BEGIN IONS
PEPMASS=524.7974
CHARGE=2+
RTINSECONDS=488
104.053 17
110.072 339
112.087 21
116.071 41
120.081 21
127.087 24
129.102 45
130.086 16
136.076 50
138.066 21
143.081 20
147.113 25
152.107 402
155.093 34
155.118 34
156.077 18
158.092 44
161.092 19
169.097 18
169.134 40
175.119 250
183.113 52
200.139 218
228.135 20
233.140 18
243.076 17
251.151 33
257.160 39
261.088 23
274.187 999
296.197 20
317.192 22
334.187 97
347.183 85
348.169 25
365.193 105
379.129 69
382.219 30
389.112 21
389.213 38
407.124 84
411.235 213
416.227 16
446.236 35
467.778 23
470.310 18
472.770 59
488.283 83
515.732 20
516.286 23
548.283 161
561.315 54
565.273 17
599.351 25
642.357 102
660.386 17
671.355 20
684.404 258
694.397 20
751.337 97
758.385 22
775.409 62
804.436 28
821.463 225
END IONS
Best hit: NLHK[Crotonyl]VDVR (0.99)
Monoisotopic mass: 1047.5825 Da | Bonds covered: 7 of 7 | Order not shown by the fragments: none
Identified fragments:
- 110.072: imm H
- 112.087: imm R-NH3
- 158.092: y1-NH3
- 175.119: y1
- 200.139: a2
- 228.135: b2
- 251.151: int LH
- 257.160: y2-NH3
- 274.187: y2
- 296.197: int K[Crotonyl]V
- 334.187: int HK[Crotonyl]
- 347.183: b3-H2O
- 348.169: b3-NH3
- 365.193: b3
- 389.213: y3
- 411.235: y6^2
- 467.778: y7^2
- 488.283: y4
- 516.286: prec-NH3^2
- 548.283: int HK[Crotonyl]VD
- 561.315: b4
- 660.386: b5
- 684.404: y5
- 758.385: b6-NH3
- 775.409: b6
- 804.436: y6-NH3
- 821.463: y6

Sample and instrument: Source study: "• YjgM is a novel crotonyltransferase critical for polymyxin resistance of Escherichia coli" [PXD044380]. Species: Escherichia coli. Recorded for this sample: material: whole-cell protein; genotype: wild type; extract: crotonyl-lysine peptide enrichment. Digestion of the proteins employed trypsin. The spectra come from Q Exactive, and fragmentation was by HCD.